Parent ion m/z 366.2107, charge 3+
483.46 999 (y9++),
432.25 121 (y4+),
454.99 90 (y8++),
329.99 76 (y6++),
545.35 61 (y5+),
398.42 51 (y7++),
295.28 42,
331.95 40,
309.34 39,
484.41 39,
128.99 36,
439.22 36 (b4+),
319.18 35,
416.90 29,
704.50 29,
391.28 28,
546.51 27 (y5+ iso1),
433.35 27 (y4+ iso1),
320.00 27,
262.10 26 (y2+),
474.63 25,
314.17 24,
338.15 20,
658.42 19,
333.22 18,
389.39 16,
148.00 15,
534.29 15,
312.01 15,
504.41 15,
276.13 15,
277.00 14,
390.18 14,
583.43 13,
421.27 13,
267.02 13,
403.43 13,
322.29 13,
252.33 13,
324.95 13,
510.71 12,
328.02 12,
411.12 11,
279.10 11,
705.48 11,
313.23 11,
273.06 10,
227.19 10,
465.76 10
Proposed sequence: MGIHILGIKD, 99%
PTMs: none
Chemical formula: C49H85N13O13S
Calculated mass: 1095.6111 Da
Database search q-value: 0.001
Protein match: Pyruvate carboxylase (pyr1, Q9UUE1)
Position in protein: 739-748
Organism: Schizosaccharomyces pombe
Termini: one end was not made by the enzyme
Stretches of unproven order: G7-I8, K9-D10

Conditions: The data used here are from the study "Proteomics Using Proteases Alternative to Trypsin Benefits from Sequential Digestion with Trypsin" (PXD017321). The sample was sourced from Schizosaccharomyces pombe OY26. The sample: strain: oy26; material: whole cell lysate; extract: in-gel digest with GluC. Proteins were cut into peptides with Glu-C. Spectra from LTQ Orbitrap Elite, fragmentation method CID. Fragment masses are of low resolution, good to about 0.5 m/z.